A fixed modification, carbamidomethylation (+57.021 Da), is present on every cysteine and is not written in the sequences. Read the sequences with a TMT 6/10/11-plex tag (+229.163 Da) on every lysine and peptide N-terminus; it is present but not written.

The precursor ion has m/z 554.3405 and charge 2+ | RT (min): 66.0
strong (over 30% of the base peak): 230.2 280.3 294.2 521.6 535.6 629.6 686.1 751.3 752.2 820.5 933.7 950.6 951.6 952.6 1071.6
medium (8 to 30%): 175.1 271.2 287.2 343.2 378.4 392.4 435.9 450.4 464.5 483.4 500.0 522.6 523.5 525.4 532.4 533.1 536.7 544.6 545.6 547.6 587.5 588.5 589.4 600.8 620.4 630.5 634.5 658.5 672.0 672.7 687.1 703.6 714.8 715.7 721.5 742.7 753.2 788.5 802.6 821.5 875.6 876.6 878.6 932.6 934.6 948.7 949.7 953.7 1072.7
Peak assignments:
ion	m/z
y1 +R	175.1
y5	587.5
y5 2+	294.2
y6 +A	658.5
b1 +G	287.2
b2 +Y	450.4
b3 +A	521.6
b4 +V	620.4
b5 +T	721.5
b6 +V	820.5
b7 +L	933.7
b5-H2O	703.6
b6-H2O	802.6
prec-H2O 2+	545.6
b3 isotope	522.6
y5 isotope	588.5
b7 isotope	934.6
Peptide matches:
1) GYAVTVLR	secure, 99%
PTMs: only the fixed ones; Formula: C48[13C]4H87N12[15N]O13; Calculated mass: 1106.6651 Da; Taxon: Synechococcus elongatus; Precursor neutral mass: 1106.666 Da; Residues the ladder does not order: none

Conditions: The sample is from Synechococcus elongatus PCC 7942 = FACHB-805. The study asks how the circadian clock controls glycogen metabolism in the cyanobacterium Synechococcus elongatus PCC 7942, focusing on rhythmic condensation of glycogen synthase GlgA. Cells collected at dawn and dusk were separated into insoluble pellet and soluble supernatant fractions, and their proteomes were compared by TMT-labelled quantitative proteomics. Experimental condition: strain: PCC 7942; time: dusk; extract: insoluble pellet fraction. Protease used: trypsin. Spectra were recorded on Orbitrap Fusion Lumos using CID fragmentation. Fragment m/z values are accurate only to about 0.5.